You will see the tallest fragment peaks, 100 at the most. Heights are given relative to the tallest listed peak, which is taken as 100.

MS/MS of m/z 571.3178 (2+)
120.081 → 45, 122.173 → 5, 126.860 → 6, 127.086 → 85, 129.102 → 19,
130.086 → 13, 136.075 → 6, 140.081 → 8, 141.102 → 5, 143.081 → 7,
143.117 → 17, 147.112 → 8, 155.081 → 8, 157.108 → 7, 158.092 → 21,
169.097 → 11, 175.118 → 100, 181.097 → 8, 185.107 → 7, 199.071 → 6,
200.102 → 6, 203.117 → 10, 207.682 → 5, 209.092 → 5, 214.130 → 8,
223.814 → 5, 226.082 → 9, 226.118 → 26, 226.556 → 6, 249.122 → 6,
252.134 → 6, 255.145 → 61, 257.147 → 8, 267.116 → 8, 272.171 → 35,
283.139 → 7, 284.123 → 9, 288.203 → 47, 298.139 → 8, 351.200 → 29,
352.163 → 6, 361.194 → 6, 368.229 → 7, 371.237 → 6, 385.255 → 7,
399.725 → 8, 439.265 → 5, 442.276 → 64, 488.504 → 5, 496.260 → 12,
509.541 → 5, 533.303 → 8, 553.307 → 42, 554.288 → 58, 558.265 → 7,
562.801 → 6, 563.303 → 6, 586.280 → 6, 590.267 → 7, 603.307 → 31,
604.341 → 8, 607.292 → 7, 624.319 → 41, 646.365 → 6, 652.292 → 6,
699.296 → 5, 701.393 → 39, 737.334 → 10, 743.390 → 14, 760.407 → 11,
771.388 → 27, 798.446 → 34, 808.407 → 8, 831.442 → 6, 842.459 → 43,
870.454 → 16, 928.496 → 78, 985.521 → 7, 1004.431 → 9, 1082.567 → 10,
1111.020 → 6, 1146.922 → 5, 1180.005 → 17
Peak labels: y(1) +R (175.118), y(2) +P (272.171), y(3) +V (371.237), y(5) +QF (646.365), y(6) +N (760.407), y(7) +A (831.442), y(8) +P (928.496), b(1) +(+57.02)-R (214.130), b(4) +PAN (496.260), b(5) +Q (624.319), b(6) +F (771.388), b(7) +V (870.454), y(1)-H2O (157.108), y(1)-NH3 (158.092), y(2)-NH3 (255.145), b(5)-NH3 (607.292), a(6) (743.390), a(7) (842.459), prec-NH3++ (562.801), PAN internal (283.139), PANQF internal (558.265), immonium F (120.081), prec-NH3++ M+1 (563.303)
Potential peptides:
1) (+57.02)-RPANQFVPR | fairly high
Mods: carbamidomethylation on the N-terminus; Elemental formula: C50H80N18O13; Error: +5.1 ppm; Share of listed intensity explained: 40%; Backbone bonds with an ion: 8 of 8; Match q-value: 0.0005; From protein: Casein kinase II subunit beta (CSNK2B, P67870); Residues: 178-186; Organism: Homo sapiens; Observed mass: 1140.621 Da; Order taken from the database: none

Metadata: Taxon: Homo sapiens. Conditions of this sample: strain: OCI-AML5; material: cells. Enzymatic digestion was performed using trypsin. Mass spectrometer Q Exactive HF, fragmentation HCD.